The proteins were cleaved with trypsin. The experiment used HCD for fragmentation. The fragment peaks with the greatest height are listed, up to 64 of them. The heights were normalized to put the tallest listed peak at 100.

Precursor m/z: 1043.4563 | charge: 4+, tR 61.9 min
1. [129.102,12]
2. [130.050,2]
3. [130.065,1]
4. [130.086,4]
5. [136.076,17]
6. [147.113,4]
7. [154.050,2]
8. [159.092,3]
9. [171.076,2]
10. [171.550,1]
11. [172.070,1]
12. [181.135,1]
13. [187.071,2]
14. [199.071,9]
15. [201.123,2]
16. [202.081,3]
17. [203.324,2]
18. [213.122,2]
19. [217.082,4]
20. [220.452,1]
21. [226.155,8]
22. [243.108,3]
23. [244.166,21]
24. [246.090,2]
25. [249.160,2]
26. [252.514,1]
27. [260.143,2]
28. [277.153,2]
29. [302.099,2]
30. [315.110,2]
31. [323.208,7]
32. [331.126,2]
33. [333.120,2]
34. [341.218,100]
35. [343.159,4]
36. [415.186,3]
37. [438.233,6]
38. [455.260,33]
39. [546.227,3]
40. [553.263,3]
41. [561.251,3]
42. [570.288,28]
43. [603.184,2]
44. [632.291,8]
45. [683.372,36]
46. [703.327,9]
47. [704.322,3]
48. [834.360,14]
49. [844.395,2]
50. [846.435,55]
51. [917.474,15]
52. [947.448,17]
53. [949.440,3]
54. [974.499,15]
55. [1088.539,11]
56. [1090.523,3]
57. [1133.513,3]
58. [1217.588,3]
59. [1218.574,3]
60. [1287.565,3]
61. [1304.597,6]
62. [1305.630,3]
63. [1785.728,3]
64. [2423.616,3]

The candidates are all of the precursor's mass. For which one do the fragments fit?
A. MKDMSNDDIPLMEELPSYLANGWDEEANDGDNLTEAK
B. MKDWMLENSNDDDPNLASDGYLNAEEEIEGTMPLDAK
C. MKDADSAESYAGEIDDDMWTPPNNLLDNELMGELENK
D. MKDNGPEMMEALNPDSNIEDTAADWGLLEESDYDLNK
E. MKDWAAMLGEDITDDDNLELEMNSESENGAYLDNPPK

Best fit: E
b and y ions that find a matching peak: 2 for A, 3 for B, 2 for C, 3 for D and 19 for E.

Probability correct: 99%
Peak identities: y1+ = 147.11, y2+ = 244.17, y3+ = 341.22, y4+ = 455.26, y5+ = 570.29, y6+ = 683.37, y7+ = 846.44, y8+ = 917.47, y9+ = 974.50, y10+ = 1088.54, y11+ = 1217.59, y12+ = 1304.60, b2+ = 260.14, b4+ = 561.25, b5+ = 632.29, b6+ = 703.33, b7+ = 834.36, b8+ = 947.45, b10+ = 1133.51, y1-H2O+ = 129.10, y1-NH3+ = 130.09, y2-H2O+ = 226.16, y3-H2O+ = 323.21, y4-NH3+ = 438.23, y5-NH3+ = 553.26, b6-H2O++ = 343.16, internal NG = 172.07, internal GE = 187.07, internal TD-H2O = 199.07, internal NS = 202.08, internal TD = 217.08, internal NGA = 243.11, internal MN = 246.09, internal YL-CO = 249.16, internal YL = 277.15, internal GED = 302.10, internal MNS-H2O = 315.11, internal NSE = 331.13, internal MNS = 333.12, internal LGED = 415.19, immonium Y = 136.08, immonium W = 159.09